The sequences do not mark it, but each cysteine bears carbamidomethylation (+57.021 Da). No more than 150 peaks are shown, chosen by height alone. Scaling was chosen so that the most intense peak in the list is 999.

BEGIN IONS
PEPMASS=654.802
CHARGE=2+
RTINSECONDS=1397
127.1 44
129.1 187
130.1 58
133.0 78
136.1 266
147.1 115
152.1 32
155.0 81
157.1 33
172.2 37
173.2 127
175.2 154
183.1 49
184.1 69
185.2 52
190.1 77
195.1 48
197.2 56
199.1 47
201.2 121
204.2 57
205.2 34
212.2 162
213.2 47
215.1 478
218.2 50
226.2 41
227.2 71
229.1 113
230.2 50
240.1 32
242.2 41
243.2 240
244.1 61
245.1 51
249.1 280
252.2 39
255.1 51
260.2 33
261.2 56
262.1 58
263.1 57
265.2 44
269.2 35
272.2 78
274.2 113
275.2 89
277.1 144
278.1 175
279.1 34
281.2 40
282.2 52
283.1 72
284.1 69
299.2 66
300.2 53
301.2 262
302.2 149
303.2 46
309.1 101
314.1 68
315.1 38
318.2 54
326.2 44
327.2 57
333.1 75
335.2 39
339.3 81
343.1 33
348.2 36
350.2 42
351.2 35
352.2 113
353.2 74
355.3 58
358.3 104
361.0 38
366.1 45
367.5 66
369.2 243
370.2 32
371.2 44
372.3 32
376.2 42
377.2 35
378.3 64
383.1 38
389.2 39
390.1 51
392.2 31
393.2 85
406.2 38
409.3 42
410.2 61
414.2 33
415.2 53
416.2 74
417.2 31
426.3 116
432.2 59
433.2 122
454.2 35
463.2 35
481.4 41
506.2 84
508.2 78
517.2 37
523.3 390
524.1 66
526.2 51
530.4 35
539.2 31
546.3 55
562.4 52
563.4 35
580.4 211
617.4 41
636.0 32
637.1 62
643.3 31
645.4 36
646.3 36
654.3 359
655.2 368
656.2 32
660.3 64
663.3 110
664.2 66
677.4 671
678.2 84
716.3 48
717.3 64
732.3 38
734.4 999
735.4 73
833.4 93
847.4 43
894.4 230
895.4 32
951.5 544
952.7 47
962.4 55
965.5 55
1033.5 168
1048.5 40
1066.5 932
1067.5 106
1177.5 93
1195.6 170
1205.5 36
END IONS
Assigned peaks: y1+ +R = 175.2, y2+ +P = 272.2, y3+ +P = 369.2, y4+ +G = 426.3, y5+ +P = 523.3, y6+ +G = 580.4, y7+ +P = 677.4, y7++ = 339.3, y8+ +G = 734.4, y9+ +C = 894.4, y10+ +G = 951.5, y11+ +D = 1066.5, y12+ +E = 1195.6, b2+ +LE = 243.2, b3+ +D = 358.3, b4+ +G = 415.2, y1-H2O+ = 157.1, y2-NH3+ = 255.1, y3-NH3+ = 352.2, y4-NH3+ = 409.3, y5-NH3+ = 506.2, y11-H2O+ = 1048.5, y12-H2O+ = 1177.5, a2+ = 215.1, y3+ 13C = 370.2, y5+ 13C = 524.1, y7+ 13C = 678.2, y8+ 13C = 735.4, y9+ 13C = 895.4, y10+ 13C = 952.7, y11+ 13C = 1067.5
Candidates, best first:
1. LEDGCGPGPGPPR: 0.99
PTMs: only the fixed ones | Chemical formula: C54H85N17O19S | Calculated mass: 1307.5928 Da | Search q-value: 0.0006 | From protein: E3 ubiquitin-protein ligase TRIM47 (TRIM47, Q96LD4) | Protein's organism: Homo sapiens | Stretches of unproven order: none

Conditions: Sample organism: Homo sapiens. Sample conditions: run type: fraction series; strain: HCCLM3; material: cultured cells; health: hepatocellular carcinoma; medium: DMEM with 10% fetal bovine serum; extract: whole-cell lysate tryptic peptides, high-pH reversed-phase fractionated; fraction: 1. Digestion: trypsin. Mass spectrometer: Q Exactive HF. Fragmentation method: HCD. MS2 resolution: low (0.5 m/z tolerance).